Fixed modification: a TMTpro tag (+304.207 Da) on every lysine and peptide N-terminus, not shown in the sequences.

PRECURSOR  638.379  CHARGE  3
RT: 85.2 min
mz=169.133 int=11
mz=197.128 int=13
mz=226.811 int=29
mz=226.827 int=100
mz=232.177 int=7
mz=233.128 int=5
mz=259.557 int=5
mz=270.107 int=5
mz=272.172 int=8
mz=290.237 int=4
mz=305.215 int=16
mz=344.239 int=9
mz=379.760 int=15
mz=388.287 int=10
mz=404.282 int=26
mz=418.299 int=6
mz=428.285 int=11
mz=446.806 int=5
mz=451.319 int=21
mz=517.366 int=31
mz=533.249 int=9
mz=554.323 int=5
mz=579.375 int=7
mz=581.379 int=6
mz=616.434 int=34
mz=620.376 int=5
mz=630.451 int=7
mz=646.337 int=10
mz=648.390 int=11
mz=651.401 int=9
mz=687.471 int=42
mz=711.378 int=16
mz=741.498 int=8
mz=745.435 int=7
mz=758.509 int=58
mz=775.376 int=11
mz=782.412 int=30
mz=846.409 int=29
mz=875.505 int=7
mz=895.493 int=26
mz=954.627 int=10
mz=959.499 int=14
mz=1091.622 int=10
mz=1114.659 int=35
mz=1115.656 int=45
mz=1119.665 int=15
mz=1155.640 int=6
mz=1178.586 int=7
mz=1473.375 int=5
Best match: VIVAAPVIAELNM(+15.99)PR (99%)
Mods: oxidation on M13 | Calculated mass: 1912.1140 Da | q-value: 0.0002 | Measured neutral mass: 1912.115 Da | Order not fixed by the main ion series: P6-V7, N12-M13, P14-R15
Fragment annotation: {"272.172": "y_2", "305.215": "whole tag", "404.282": "b_1", "517.366": "b_2", "533.249": "y_4", "616.434": "b_3", "646.337": "y_5", "687.471": "b_4", "711.378": "y_6-CH4SO", "758.509": "b_5", "775.376": "y_6", "782.412": "y_7-CH4SO", "846.409": "y_7", "895.493": "y_8-CH4SO", "954.627": "b_7", "959.499": "y_8", "1091.622": "y_10-CH4SO"}

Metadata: Enzyme used for proteolysis: trypsin. Instrument | Orbitrap Fusion Lumos.